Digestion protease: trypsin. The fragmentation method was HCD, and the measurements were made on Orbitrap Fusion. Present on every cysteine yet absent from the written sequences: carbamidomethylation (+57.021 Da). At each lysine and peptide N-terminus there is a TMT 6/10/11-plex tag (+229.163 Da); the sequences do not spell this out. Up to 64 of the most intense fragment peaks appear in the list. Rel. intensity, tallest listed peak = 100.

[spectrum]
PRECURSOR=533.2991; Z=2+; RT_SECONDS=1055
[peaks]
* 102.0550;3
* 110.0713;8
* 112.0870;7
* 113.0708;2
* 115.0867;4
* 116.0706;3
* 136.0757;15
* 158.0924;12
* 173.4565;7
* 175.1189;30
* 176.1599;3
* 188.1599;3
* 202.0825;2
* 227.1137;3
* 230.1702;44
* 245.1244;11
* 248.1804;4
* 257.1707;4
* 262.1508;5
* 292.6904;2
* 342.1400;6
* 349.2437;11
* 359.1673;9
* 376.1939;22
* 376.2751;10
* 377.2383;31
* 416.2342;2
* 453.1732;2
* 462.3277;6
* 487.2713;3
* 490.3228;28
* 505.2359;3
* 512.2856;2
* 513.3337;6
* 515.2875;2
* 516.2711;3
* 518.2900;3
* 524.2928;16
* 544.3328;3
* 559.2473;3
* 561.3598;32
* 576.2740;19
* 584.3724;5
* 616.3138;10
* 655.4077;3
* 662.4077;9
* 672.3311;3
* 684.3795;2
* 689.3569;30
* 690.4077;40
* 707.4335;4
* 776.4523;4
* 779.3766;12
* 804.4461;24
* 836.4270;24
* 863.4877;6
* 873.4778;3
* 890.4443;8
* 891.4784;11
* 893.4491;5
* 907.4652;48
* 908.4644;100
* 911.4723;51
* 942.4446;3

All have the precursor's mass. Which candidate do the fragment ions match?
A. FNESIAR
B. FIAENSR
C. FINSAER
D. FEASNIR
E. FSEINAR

Selected: B, FIAENSR. Per candidate, the matched b and y ions number 4 for A, 12 for B, 6 for C, 4 for D and 4 for E.

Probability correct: 99%
What each peak is: 102.0550 = immonium E, 112.0870 = immonium R-NH3, 158.0924 = y1-NH3, 175.1189 = y1, 202.0825 = int NS, 230.1702 = cleaved tag, 245.1244 = y2-NH3, 262.1508 = y2, 349.2437 = a1, 359.1673 = y3-NH3, 376.1939 = y3, 377.2383 = b1, 462.3277 = a2, 490.3228 = b2, 505.2359 = y4, 524.2928 = prec-H2O++, 559.2473 = y5-NH3, 561.3598 = b3, 576.2740 = y5, 662.4077 = a4, 672.3311 = y6-NH3, 689.3569 = y6, 690.4077 = b4, 776.4523 = a5, 804.4461 = b5, 863.4877 = a6, 891.4784 = b6